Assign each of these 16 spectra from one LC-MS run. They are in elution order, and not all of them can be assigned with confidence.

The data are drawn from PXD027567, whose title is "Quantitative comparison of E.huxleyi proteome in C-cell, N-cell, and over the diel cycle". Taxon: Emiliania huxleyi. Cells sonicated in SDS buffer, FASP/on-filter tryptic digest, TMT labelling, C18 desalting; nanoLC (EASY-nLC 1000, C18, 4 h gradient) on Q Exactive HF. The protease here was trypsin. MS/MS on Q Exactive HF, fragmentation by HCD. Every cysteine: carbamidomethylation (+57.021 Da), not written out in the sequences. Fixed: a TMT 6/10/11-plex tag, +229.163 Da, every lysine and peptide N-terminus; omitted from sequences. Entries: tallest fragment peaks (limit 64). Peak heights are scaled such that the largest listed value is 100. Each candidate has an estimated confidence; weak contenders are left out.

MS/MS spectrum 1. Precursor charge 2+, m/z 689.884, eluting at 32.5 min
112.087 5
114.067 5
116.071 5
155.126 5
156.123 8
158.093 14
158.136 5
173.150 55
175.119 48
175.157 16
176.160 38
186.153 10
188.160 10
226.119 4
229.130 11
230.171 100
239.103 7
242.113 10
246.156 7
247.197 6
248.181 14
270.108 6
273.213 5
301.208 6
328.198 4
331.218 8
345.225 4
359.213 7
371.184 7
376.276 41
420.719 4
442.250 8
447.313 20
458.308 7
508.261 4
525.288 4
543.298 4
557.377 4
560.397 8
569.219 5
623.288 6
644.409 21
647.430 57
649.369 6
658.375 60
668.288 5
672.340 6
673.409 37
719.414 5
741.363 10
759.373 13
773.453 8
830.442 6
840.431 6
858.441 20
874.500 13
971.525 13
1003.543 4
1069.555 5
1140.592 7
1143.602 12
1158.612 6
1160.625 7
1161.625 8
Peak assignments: no assignments
Proposed peptide: no reliable match

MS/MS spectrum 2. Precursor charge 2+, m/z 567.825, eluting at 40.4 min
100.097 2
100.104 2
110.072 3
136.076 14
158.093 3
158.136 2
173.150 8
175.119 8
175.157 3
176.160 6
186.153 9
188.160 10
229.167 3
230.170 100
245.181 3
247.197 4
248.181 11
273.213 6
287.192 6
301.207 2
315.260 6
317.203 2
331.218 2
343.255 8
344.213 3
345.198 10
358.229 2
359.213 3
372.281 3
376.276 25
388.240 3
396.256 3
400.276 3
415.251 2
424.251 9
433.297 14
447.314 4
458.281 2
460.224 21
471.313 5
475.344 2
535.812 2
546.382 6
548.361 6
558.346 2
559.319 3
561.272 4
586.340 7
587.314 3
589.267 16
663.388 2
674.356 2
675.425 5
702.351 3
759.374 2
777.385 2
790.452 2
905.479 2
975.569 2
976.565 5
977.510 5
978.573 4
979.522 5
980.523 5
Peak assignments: no assignments
Proposed peptide: unidentified

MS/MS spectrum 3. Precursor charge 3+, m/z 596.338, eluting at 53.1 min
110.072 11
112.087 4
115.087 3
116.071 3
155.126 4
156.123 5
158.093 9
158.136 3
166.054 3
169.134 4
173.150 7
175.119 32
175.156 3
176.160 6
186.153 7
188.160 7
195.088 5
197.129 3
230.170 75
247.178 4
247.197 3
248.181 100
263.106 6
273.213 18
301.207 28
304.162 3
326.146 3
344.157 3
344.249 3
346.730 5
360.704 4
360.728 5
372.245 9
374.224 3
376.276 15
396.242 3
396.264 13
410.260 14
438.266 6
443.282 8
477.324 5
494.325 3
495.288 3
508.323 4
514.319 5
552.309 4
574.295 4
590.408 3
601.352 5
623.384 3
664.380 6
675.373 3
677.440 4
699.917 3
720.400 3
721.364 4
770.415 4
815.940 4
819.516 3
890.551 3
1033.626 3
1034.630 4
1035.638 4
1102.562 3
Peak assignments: no assignments
Proposed peptide: no peptide assigned

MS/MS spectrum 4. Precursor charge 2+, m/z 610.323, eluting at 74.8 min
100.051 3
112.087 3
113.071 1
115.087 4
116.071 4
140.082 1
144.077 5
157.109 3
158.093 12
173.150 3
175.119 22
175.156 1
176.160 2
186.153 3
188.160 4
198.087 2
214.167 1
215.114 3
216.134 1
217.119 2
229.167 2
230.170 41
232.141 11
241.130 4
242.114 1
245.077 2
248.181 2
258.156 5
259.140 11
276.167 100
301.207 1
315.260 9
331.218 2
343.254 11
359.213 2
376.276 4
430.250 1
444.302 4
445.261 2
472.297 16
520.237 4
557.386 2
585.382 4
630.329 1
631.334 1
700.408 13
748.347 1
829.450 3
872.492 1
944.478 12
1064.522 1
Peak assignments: no assignments
Proposed peptide: unknown

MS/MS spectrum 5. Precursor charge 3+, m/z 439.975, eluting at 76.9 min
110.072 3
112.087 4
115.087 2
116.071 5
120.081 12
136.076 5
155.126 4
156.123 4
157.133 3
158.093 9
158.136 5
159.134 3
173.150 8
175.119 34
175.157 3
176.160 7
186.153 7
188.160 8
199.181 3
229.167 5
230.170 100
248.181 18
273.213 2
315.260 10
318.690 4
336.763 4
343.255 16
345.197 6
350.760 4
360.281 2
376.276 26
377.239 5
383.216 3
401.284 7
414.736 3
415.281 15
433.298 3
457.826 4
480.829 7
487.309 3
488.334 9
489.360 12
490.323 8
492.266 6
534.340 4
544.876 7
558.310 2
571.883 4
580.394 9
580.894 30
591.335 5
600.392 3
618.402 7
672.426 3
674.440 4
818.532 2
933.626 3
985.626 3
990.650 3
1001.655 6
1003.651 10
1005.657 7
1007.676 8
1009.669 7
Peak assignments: no assignments
Proposed peptide: none found

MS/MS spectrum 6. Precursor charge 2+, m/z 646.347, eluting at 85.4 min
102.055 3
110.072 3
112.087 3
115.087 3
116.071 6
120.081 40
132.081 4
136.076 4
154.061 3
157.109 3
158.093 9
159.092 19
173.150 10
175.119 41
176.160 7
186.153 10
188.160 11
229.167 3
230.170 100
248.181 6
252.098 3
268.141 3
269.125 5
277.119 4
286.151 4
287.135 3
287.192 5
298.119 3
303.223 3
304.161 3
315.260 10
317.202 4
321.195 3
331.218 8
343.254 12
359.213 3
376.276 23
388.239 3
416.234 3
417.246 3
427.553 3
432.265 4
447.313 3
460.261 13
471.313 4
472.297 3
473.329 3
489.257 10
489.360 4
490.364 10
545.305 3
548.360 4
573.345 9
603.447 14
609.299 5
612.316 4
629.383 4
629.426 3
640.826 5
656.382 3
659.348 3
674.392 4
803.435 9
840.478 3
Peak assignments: 175.119 y1; 489.257 y3; 331.218 b1; 460.261 b2; 573.345 b3; 674.392 b4; 803.435 b5; 157.109 y1-18; 158.093 y1-17; 286.151 y2-17; 656.382 b4-18; 303.223 a1; 432.265 a2; 102.055 imm(E); 112.087 imm(R-17); 159.092 imm(W); 230.170 cleaved tag
Proposed peptide: TELTEWQR (0.75) or none of these (0.25)

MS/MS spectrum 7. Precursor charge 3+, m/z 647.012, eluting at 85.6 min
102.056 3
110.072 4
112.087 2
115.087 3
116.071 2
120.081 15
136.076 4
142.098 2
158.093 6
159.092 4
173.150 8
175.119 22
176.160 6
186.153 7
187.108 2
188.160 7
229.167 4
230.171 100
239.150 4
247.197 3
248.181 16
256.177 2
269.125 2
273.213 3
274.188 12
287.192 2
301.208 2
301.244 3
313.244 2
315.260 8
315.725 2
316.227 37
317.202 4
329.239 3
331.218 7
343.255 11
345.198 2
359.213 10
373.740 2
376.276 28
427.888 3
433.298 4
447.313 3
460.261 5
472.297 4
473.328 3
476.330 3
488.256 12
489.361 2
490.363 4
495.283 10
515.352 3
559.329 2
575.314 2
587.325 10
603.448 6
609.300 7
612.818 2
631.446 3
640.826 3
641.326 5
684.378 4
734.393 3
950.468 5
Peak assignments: 376.276 y1; 631.446 y3; 316.227 y3(2+); 373.740 y4(2+); 495.283 y7(2+); 359.213 b1; 488.256 b2; 587.325 b3; 734.393 b4; 950.468 b6; 515.352 y2-17; 331.218 a1; 460.261 a2; 559.329 a3; 102.056 imm(E); 112.087 imm(R-17); 120.081 imm(F); 230.171 cleaved tag
Proposed peptide: EEVFTDGGEDVRK (0.95)
Modified residues: only the fixed ones
Cleavages seen: 8 of 12

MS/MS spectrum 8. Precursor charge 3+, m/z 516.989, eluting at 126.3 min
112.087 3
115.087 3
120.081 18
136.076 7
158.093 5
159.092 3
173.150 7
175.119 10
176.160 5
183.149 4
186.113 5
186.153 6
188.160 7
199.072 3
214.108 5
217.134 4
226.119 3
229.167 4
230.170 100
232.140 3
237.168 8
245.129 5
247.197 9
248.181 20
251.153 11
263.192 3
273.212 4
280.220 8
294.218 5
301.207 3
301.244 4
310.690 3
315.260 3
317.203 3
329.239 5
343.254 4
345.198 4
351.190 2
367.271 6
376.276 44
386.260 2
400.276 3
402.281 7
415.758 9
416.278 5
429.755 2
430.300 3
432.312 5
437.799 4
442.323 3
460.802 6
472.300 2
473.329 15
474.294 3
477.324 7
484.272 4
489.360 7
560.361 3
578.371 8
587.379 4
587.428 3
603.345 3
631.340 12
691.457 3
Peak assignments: 376.276 y1; 477.324 y2; 578.371 y3; 691.457 y4; 345.198 b1; 251.153 b2(2+); 429.755 b5(2+); 560.361 y3-18; 484.272 b2-17; 631.340 b3-17; 317.203 a1; 112.087 imm(R-17); 120.081 imm(F); 230.170 cleaved tag
Proposed peptide: DRFPLLTTK (0.90)
Modified residues: only the fixed ones
Cleavages seen: 6 of 8

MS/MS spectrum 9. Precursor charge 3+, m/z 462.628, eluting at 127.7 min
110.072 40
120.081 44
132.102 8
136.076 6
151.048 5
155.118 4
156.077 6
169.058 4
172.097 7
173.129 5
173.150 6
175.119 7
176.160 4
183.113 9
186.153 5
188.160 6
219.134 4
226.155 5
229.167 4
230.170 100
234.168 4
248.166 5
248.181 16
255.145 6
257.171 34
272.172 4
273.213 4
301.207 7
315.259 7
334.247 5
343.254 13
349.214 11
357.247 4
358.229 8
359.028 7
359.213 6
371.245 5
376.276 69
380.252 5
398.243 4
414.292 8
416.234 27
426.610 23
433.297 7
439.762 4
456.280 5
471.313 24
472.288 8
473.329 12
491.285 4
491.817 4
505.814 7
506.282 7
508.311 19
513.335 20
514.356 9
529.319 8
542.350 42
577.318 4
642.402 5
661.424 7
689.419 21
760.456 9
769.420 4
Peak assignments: 376.276 y1; 513.335 y2; 257.171 y2(2+); 343.254 b1; 414.292 b2; 471.313 b3; 542.350 b4; 689.419 b5; 760.456 b6; 315.259 a1; 514.356 a4; 661.424 a5; 110.072 imm(H); 120.081 imm(F); 230.170 cleaved tag
Proposed peptide: LAGAFALHK (0.98)
Modified residues: only the fixed ones
Cleavages seen: 8 of 8

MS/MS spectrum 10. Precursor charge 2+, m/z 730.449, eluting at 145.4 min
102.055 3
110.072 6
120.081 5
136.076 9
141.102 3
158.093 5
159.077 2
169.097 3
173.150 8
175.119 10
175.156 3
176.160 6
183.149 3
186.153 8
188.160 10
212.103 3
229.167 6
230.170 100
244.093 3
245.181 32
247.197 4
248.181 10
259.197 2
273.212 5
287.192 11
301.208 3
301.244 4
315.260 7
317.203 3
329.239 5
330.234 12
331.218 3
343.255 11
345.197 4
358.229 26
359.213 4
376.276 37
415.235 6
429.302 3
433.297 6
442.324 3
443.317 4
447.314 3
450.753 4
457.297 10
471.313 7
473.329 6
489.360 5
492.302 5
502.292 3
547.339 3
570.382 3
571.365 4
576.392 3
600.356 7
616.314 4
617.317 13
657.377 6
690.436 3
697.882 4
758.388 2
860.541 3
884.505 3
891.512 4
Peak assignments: 376.276 y1; 489.360 y2; 576.392 y3; 690.436 y4; 860.541 y6; 287.192 b1; 358.229 b2; 471.313 b3; 600.356 b4; 657.377 b5; 884.505 b7; 259.197 a1; 330.234 a2; 443.317 a3; 102.055 imm(E); 230.170 cleaved tag
Proposed peptide: GALEGLNSLK (0.98)
Modified residues: only the fixed ones
Cleavages seen: 9 of 9

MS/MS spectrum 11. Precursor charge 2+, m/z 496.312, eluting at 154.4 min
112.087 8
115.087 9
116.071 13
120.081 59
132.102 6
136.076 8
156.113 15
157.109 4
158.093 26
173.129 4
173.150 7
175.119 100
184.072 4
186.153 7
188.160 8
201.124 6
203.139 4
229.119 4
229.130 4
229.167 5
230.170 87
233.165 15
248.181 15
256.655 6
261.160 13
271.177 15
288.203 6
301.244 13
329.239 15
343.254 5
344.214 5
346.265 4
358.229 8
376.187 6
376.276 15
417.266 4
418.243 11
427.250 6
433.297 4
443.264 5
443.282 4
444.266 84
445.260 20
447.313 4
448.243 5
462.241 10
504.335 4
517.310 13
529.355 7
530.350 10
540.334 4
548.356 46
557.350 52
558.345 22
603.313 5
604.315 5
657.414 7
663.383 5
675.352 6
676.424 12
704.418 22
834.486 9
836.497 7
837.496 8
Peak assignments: no assignments
Proposed peptide: none found

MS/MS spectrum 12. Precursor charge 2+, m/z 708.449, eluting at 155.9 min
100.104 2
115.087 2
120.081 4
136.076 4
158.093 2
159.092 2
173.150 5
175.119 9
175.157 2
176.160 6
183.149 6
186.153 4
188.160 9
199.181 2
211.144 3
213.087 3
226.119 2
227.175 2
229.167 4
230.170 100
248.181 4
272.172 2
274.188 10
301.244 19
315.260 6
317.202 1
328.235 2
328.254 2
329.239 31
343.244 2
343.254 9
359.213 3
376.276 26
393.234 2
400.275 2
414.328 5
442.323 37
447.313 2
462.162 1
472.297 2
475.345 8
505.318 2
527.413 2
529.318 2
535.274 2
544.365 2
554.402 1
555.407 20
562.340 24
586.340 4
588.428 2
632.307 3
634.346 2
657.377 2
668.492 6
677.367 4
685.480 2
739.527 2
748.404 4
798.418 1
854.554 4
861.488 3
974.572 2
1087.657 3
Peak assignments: 376.276 y1; 505.318 y2; 861.488 y5; 974.572 y6; 1087.657 y7; 329.239 b1; 442.323 b2; 555.407 b3; 301.244 a1; 414.328 a2; 527.413 a3; 230.170 cleaved tag
Proposed peptide: VILENLEK (0.60) or none of these (0.40)

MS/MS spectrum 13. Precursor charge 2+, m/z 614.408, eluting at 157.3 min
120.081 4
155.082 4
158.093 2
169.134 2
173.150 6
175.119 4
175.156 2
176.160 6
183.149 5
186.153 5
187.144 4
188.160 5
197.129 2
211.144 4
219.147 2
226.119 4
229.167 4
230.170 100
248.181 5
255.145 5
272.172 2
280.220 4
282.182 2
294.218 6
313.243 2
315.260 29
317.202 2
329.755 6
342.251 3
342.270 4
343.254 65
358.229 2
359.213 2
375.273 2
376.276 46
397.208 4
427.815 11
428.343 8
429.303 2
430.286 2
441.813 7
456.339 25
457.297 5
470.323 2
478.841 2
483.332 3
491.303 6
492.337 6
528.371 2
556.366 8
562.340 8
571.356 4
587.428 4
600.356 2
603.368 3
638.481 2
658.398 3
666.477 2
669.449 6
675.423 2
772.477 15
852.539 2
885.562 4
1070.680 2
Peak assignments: 376.276 y1; 491.303 y2; 562.340 y3; 675.423 y4; 772.477 y5; 885.562 y6; 343.254 b1; 456.339 b2; 666.477 b4; 852.539 b6; 658.398 y4-17; 315.260 a1; 428.343 a2; 638.481 a4; 183.149 internal LP-28; 211.144 internal LP; 282.182 internal PLA; 397.208 internal PLAD; 230.170 cleaved tag
Proposed peptide: LLPLADK (0.90)
Modified residues: only the fixed ones
Cleavages seen: 6 of 6

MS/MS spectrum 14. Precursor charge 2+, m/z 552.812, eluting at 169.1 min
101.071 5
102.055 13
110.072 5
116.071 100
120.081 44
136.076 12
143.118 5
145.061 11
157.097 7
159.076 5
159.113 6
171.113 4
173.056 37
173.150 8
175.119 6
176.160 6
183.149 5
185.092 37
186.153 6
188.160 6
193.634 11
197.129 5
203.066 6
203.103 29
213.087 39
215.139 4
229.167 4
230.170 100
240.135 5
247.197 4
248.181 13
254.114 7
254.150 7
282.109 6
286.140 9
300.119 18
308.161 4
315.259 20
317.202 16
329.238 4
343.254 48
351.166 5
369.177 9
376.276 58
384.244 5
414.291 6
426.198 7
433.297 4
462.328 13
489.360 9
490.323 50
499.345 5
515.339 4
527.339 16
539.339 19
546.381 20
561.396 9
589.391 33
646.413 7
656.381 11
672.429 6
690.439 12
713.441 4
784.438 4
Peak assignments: 116.071 y1; 203.103 y2; 343.254 b1; 490.323 b2; 589.391 b3; 690.439 b4; 185.092 y2-18; 300.119 y3-18; 672.429 b4-18; 315.259 a1; 462.328 a2; 561.396 a3; 203.066 internal DS; 213.087 internal PD; 120.081 imm(F); 230.170 cleaved tag
Proposed peptide: LFVTPDSP (0.80) or none of these (0.20)

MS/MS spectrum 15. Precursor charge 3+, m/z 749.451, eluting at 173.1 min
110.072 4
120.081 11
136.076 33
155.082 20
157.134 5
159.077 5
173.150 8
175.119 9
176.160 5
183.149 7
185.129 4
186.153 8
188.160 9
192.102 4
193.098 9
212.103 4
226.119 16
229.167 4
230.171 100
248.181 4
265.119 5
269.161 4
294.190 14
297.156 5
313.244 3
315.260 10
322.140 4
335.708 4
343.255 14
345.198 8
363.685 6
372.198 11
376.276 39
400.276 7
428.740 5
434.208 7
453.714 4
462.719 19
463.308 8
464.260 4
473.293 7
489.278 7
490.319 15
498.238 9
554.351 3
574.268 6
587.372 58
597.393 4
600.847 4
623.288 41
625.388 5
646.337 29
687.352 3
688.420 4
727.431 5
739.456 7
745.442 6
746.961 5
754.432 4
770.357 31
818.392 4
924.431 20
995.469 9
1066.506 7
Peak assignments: 376.276 y1; 463.308 y2; 739.456 y4; 746.961 y9(2+); 343.255 b1; 400.276 b2; 554.351 b4; 625.388 b5; 754.432 b6; 688.420 b10-17(2+); 745.442 b11-18(2+); 315.260 a1; 597.393 a5; 136.076 imm(Y); 230.171 cleaved tag
Proposed peptide: LGPGAEPALKDYLSK (0.90)
Modified residues: only the fixed ones
Cleavages seen: 8 of 14

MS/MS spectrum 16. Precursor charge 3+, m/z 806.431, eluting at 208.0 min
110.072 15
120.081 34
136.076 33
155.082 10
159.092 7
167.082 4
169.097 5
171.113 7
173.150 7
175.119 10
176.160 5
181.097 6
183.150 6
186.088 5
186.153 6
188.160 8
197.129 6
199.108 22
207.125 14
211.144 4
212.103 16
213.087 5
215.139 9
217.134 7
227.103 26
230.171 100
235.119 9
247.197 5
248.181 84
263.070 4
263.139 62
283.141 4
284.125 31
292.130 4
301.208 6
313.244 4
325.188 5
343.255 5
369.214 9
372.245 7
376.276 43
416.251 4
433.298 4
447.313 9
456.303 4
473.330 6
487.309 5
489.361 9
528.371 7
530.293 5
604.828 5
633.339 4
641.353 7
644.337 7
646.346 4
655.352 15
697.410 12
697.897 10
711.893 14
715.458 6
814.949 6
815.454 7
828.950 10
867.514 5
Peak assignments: no assignments
Proposed peptide: unknown